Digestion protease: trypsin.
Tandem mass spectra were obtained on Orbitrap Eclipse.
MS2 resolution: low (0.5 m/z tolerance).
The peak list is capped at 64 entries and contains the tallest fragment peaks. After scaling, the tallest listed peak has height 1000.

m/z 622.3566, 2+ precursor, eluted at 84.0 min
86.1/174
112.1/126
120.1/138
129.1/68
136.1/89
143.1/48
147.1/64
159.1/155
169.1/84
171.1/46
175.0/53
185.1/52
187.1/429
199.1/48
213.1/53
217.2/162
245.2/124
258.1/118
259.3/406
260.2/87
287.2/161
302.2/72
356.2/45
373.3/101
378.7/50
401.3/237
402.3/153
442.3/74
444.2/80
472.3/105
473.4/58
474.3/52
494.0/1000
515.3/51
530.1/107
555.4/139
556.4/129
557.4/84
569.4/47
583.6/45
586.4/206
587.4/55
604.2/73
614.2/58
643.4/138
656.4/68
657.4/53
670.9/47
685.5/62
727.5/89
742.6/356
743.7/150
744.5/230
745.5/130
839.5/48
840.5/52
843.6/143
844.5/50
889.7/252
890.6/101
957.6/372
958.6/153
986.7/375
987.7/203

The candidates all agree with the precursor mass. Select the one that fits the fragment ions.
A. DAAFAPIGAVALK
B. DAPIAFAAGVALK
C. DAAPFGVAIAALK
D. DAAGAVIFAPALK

DAAPFGVAIAALK, option C. The counts of b and y ions that match are 9 for A, 3 for B, 12 for C and 7 for D.

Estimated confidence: 99%
Peak labels:
147.1: y(1) +K
515.3: y(5)
586.4: y(6) +A
685.5: y(7) +V
742.6: y(8) +G
889.7: y(9) +F
986.7: y(10) +P
494.0: y(10)^2+
187.1: b(2) +DA
258.1: b(3) +A
129.1: y(1)-H2O
569.4: y(6)-NH3
169.1: b(2)-H2O
159.1: a(2)
86.1: L/I immonium
120.1: F immonium
587.4: y(6) isotope
743.7: y(8) isotope
890.6: y(9) isotope
987.7: y(10) isotope